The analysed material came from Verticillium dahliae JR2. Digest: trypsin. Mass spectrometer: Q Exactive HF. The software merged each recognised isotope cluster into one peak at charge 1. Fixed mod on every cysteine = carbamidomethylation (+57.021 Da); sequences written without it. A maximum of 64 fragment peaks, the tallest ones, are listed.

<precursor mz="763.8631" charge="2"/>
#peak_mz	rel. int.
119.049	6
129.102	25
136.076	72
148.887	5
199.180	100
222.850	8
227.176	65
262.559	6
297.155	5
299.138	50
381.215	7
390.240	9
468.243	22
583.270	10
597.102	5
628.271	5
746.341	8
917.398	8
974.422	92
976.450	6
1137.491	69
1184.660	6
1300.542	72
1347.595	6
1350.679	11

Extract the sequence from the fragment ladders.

The neutral mass of the precursor (m/z 763.8631, 2+) is 1525.712 Da.

y-ion ladder, read starting at the C-terminus, from H2O plus a proton (19.018):
y(n) 381.215: +362.197 = a gap of unknown composition
y(n) 468.243: +87.028 = S
y(n) 583.270: +115.027 = D
y(n) 746.341: +163.071 = Y
y(n) 917.398: +171.057 = a mass that would fit G + N
y(n) 974.422: +57.024 = G
y(n) 1137.491: +163.069 = Y
y(n) 1300.542: +163.051 = Y
Last y ion to MH+: 226.18 = a mass that would fit L/I + L/I

The b series goes from the N-terminus, and its starting value is a proton (1.007):
b2 227.176: +226.169 = a mass that would fit L/I + L/I
b3 390.240: +163.064 = Y

Sequence with mass gaps: [226.169]YYG[171.057]YDS[362.197].

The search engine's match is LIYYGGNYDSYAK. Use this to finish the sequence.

LI accounts for the 226.169 gap (calc. 226.168).
GN accounts for the 171.057 gap (calc. 171.064).
YAK accounts for the 362.197 gap (calc. 362.195).
Peptide mass: 1525.709 Da (calculated).

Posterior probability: 99%
Fragment ions: 381.215 -> y3; 468.243 -> y4; 583.270 -> y5; 746.341 -> y6; 917.398 -> y8; 974.422 -> y9; 1137.491 -> y10; 1300.542 -> y11; 227.176 -> b2; 390.240 -> b3; 129.102 -> y1-H2O; 199.180 -> a2; 136.076 -> immonium Y